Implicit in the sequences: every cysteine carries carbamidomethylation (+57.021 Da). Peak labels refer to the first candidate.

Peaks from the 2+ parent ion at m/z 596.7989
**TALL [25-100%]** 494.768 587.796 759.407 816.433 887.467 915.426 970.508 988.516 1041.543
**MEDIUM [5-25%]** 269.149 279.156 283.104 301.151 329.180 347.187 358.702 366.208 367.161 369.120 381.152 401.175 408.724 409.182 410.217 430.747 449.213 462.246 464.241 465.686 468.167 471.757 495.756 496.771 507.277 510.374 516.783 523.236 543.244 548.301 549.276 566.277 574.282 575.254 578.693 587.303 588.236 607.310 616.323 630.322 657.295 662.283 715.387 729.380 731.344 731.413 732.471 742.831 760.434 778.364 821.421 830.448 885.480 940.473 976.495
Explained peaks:
m/z 731.34: y8
m/z 462.25: b4
m/z 759.41: b7 +PTV
m/z 816.43: b8 +G
m/z 408.72: b8++
m/z 887.47: b9 +A
m/z 988.52: b10 +T
m/z 494.77: b10++
m/z 970.51: b10-H2O
m/z 1041.54: b11-H2O
m/z 731.41: a7
m/z 587.80: p-H2O++
m/z 301.15: internal-GATA
m/z 329.18: internal-TVGA
Top candidate: TGFRPTVGATAD (prob. 0.50); alternatively something unlisted (prob. 0.50)
Precursor neutral mass: 1191.583 Da

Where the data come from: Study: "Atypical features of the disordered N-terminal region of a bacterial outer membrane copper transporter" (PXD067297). The sample originates from Caulobacter vibrioides NA1000. The sample: strain: NA1000; medium: PYE. Cleavage enzyme: trypsin. Acquired on timsTOF Pro.